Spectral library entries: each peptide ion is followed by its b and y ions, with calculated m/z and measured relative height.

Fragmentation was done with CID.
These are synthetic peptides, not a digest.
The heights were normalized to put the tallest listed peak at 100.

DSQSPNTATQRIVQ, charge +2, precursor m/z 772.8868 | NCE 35
    246.145 (I=5) y2
    331.125 (I=1) b3
    359.229 (I=1) y3
    408.240 (I=1) y7^2
    418.157 (I=8) b4
    515.210 (I=10) b5
    515.330 (I=10) y4
    564.312 (I=10) y10^2
    593.776 (I=6) b11^2
    607.828 (I=8) y11^2
    629.253 (I=2) b6
    643.389 (I=9) y5
    650.318 (I=26) b12^2
    671.857 (I=7) y12^2
    699.852 (I=100) b13^2
    715.373 (I=3) y13^2
    730.300 (I=4) b7
    744.436 (I=21) y6
    801.337 (I=7) b8
    815.473 (I=8) y7
    902.385 (I=3) b9
    916.521 (I=5) y8
    1030.444 (I=5) b10
    1030.564 (I=5) y9
    1127.617 (I=27) y10
    1186.545 (I=6) b11
    1214.649 (I=11) y11
    1299.629 (I=25) b12
    1342.707 (I=1) y12
    1398.697 (I=27) b13

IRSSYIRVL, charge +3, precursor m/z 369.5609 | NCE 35
    132.102 (I=4) y1
    135.600 (I=1) b2^2
    179.116 (I=1) b3^2
    194.139 (I=1) y3^2
    222.632 (I=5) b4^2
    231.170 (I=3) y2
    250.681 (I=23) y4^2
    270.192 (I=3) b2
    304.164 (I=40) b5^2
    332.213 (I=11) y5^2
    360.706 (I=20) b6^2
    375.729 (I=1) y6^2
    387.271 (I=87) y3
    419.245 (I=2) y7^2
    438.756 (I=11) b7^2
    444.257 (I=21) b4
    488.290 (I=28) b8^2
    497.296 (I=7) y8^2
    500.355 (I=100) y4
    607.320 (I=52) b5
    663.419 (I=6) y5
    720.404 (I=1) b6
    750.451 (I=1) y6
    837.483 (I=1) y7

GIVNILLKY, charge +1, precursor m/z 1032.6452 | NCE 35
    310.176 (I=3) y2
    384.224 (I=4) b4
    423.260 (I=10) y3
    497.308 (I=36) b5
    536.344 (I=25) y4
    610.392 (I=69) b6
    649.428 (I=9) y5
    723.476 (I=100) b7
    763.471 (I=14) y6
    851.571 (I=64) b8
    862.540 (I=10) y7
    975.624 (I=3) y8

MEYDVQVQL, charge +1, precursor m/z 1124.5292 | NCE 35
    359.229 (I=1) y3
    424.154 (I=3) b3
    487.287 (I=9) y4
    539.181 (I=5) b4
    586.356 (I=2) y5
    638.249 (I=13) b5
    701.383 (I=1) y6
    766.308 (I=30) b6
    864.446 (I=4) y7
    865.376 (I=100) b7
    993.435 (I=43) b8
    993.489 (I=43) y8

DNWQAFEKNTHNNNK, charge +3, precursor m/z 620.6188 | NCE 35
    188.103 (I=1) y3^2
    230.077 (I=9) b2
    245.124 (I=1) y4^2
    261.156 (I=1) y2
    313.654 (I=3) y5^2
    364.178 (I=9) y6^2
    375.199 (I=4) y3
    416.156 (I=9) b3
    421.199 (I=5) y7^2
    485.247 (I=19) y8^2
    489.242 (I=12) y4
    510.233 (I=3) b8^2
    544.215 (I=25) b4
    549.768 (I=10) y9^2
    567.254 (I=8) b9^2
    615.252 (I=3) b5
    623.302 (I=1) y10^2
    626.300 (I=5) y5
    658.821 (I=95) y11^2
    686.307 (I=7) b11^2
    722.850 (I=41) y12^2
    727.348 (I=9) y6
    743.329 (I=6) b12^2
    762.321 (I=3) b6
    800.350 (I=6) b13^2
    815.890 (I=100) y13^2
    841.391 (I=9) y7
    872.911 (I=2) y14^2
    891.363 (I=2) b7
    969.486 (I=2) y8
    1019.458 (I=1) b8
    1098.529 (I=1) y9
    1133.501 (I=1) b9
    1234.549 (I=1) b10
    1245.597 (I=1) y10
    1316.634 (I=1) y11
    1371.608 (I=1) b11

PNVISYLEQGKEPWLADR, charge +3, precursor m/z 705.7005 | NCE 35
    212.103 (I=9) b2
    290.146 (I=1) y2
    311.171 (I=19) b3
    330.677 (I=1) y5^2
    361.183 (I=2) y3
    379.203 (I=13) y6^2
    424.255 (I=7) b4
    443.725 (I=1) y7^2
    474.267 (I=3) y4
    507.772 (I=1) y8^2
    511.287 (I=2) b5
    536.283 (I=4) y9^2
    600.312 (I=4) y10^2
    615.330 (I=1) b11^2
    660.346 (I=3) y5
    664.833 (I=2) y11^2
    674.351 (I=3) b6
    679.851 (I=10) b12^2
    721.375 (I=7) y12^2
    728.378 (I=1) b13^2
    757.399 (I=24) y6
    787.435 (I=2) b7
    802.907 (I=18) y13^2
    821.417 (I=1) b14^2
    846.423 (I=88) y14^2
    877.959 (I=1) b15^2
    886.442 (I=10) y7
    902.965 (I=100) y15^2
    916.477 (I=3) b8
    952.499 (I=78) y16^2
    970.991 (I=4) b17^2
    1009.521 (I=35) y17^2
    1014.537 (I=4) y8
    1044.536 (I=1) b9
    1071.558 (I=3) y9
    1101.557 (I=1) b10
    1199.617 (I=1) y10
    1229.652 (I=1) b11
    1328.659 (I=1) y11
    1358.695 (I=2) b12
    1691.839 (I=1) y14

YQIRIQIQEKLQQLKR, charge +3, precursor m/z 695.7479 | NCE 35
    281.161 (I=1) b4^2
    292.129 (I=11) b2
    303.214 (I=6) y2
    336.711 (I=2) y5^2
    337.703 (I=1) b5^2
    393.253 (I=9) y6^2
    401.732 (I=5) b6^2
    405.213 (I=2) b3
    416.298 (I=10) y3
    457.301 (I=21) y7^2
    458.274 (I=6) b7^2
    521.822 (I=6) y8^2
    522.303 (I=7) b8^2
    544.357 (I=26) y4
    561.314 (I=12) b4
    585.851 (I=5) y9^2
    586.825 (I=5) b9^2
    642.393 (I=16) y10^2
    650.872 (I=4) b10^2
    672.415 (I=78) y5
    674.398 (I=14) b5
    706.423 (I=3) y11^2
    707.414 (I=35) b11^2
    762.965 (I=11) y12^2
    771.444 (I=7) b12^2
    785.499 (I=100) y6
    802.457 (I=42) b6
    835.473 (I=7) b13^2
    841.015 (I=11) y13^2
    892.015 (I=15) b14^2
    897.557 (I=46) y14^2
    913.594 (I=27) y7
    915.541 (I=44) b7
    956.062 (I=70) b15^2
    961.587 (I=5) y15^2
    1042.637 (I=29) y8
    1043.600 (I=45) b8
    1170.695 (I=8) y9
    1172.642 (I=42) b9
    1283.779 (I=3) y10
    1300.737 (I=7) b10
    1411.838 (I=1) y11
    1413.821 (I=2) b11
    1524.922 (I=1) y12
    1541.880 (I=1) b12
    1669.938 (I=1) b13

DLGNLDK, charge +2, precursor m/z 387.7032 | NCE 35
    147.113 (I=2) y1
    229.118 (I=30) b2
    245.137 (I=1) y4^2
    262.140 (I=3) y2
    273.648 (I=1) y5^2
    286.140 (I=1) b3
    330.190 (I=1) y6^2
    375.224 (I=2) y3
    400.183 (I=1) b4
    489.267 (I=3) y4
    513.267 (I=2) b5
    546.288 (I=100) y5
    628.294 (I=2) b6
    659.372 (I=1) y6